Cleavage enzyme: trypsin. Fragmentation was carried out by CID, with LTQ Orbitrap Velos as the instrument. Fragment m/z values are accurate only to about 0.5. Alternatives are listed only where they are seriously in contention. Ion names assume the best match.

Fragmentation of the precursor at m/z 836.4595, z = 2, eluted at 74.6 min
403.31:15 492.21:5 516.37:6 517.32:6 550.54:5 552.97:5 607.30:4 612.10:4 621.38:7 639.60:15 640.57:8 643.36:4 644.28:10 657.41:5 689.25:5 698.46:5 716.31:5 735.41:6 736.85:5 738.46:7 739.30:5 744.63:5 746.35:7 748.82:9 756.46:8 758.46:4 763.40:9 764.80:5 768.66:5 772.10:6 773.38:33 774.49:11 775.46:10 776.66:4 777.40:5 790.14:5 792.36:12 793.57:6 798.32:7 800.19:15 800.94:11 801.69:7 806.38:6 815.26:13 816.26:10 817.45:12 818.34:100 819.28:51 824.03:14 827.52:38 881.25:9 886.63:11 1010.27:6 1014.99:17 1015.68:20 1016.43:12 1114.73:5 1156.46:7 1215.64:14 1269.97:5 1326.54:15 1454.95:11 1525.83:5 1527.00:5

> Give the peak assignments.
* 403.31 = y4
* 516.37 = y5 +L
* 644.28 = y6 +Q
* 773.38 = y7 +E
* 886.63 = y8 +I
* 1015.68 = y9 +E
* 1114.73 = y10 +V
* 1215.64 = y11 +T
* 657.41 = b6
* 1156.46 = b10
* 1454.95 = b13 +LGQ
* 1525.83 = b14 +A
* 756.46 = y7-NH3
* 758.46 = a7
* 1326.54 = b12 or y12-H2O
* 827.52 = precursor-H2O^2+
* 774.49 = y7 iso1
* 1527.00 = b14 iso1

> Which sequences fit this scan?
LTLETVEIEQLGQAK (99%)

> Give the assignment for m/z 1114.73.
m/z 1114.73 is labelled y10, which refers to the last 10 residues (VEIEQLGQAK), charge 1+.

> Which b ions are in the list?
b6, b10, b13 and b14.

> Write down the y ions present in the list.
y4, y5, y6, y7, y8, y9, y10 and y11.